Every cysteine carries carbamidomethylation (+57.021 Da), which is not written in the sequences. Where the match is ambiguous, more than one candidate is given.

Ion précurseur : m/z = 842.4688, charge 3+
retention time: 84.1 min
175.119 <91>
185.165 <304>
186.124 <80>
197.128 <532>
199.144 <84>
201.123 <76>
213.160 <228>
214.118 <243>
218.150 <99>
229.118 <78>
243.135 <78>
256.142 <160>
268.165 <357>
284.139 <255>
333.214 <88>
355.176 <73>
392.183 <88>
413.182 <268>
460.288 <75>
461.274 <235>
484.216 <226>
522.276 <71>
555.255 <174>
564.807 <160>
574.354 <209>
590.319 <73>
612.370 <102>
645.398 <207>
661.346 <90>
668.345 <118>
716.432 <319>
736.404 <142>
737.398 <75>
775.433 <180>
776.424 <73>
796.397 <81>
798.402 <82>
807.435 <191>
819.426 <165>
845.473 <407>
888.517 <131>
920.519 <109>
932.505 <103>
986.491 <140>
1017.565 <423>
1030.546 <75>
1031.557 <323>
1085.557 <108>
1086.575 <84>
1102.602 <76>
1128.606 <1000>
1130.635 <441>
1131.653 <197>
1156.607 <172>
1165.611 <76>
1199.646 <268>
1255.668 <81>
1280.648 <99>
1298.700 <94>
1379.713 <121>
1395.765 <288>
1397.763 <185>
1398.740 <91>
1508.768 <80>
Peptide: unassigned

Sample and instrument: Source species: Hyphomicrobium sp. MC8b. Sample details: strain: MC8b; material: cells; medium: mineral minimal medium; time: exponential phase; genome: PRJEB40967. The proteins had been digested by trypsin. The experiment used Q Exactive HF as its mass spectrometer.